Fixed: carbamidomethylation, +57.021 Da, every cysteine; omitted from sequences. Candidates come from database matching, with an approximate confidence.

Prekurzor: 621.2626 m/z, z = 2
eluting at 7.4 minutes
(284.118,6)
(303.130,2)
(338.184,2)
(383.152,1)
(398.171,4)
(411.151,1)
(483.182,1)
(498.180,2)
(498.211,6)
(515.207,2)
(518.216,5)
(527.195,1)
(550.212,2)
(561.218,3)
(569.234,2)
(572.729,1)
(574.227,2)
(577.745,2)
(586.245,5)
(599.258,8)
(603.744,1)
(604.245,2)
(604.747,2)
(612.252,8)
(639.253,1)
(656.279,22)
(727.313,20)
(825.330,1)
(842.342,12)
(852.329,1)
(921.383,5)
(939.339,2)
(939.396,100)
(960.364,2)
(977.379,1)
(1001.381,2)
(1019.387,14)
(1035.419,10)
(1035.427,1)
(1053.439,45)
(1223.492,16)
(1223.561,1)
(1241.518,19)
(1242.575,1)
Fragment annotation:
- y2, 338.18
- y3, 498.21
- y4, 599.26
- y5, 656.28
- y6, 727.31
- y7, 842.34
- y8, 939.40
- y9, 1053.44
- y10(2+), 577.75
- b3, 303.13
- b5, 515.21
- b6, 586.25
- y5-NH3, 639.25
- y8-H2O, 921.38
- y9-H2O, 1035.43
- y9-H2O(2+), 518.22
- y10-NH3(2+), 569.23
- b4-NH3, 383.15
- b5-NH3, 498.18
- precursor-H2O(2+), 612.25
- precursor, 1241.52
Top hit: STNPDAGTCYR [99%]
PTMs: only the fixed ones
Molecular formula: C49H76N16O20S
Theoretical neutral mass: 1240.5143 Da
Mass error: -2.9 ppm
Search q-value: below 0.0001
Source protein: Thiamine-phosphate synthase (thiE, B2UP54)
Observed mass: 1240.511 Da

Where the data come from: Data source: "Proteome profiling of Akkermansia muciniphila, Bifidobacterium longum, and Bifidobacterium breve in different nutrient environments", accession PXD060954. Biological source: Akkermansia muciniphila ATCC BAA-835. Experimental condition: strain: ATCC BAA-835; treatment: monoculture; medium: BHI base medium; material: cell pellet; time: 24 h. The protein sample was treated with trypsin for digestion. MS used: timsTOF Pro.